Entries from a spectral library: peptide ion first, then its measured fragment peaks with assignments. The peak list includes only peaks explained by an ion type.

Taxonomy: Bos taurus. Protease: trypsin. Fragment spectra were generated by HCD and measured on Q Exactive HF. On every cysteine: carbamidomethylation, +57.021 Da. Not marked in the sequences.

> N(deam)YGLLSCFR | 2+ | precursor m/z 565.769
158.092|4 <y1-17>
175.119|18 <y1>
221.091|2 <internal-YG>
251.102|100 <a2>
279.098|34 <b2>
305.160|4 <y2-17>
318.109|2 <b3-18>
322.186|3 <y2>
334.175|3 <internal-YGL>
336.119|58 <b3>
421.207|6 <a4>
449.202|5 <b4>
482.216|9 <y3>
552.224|3 <y4-17>
569.250|60 <y4>
664.329|3 <y5-18>
665.305|4 <y5-17>
682.334|73 <y5>
795.415|12 <y6>
852.439|68 <y7>
Confidence: near certain, 99%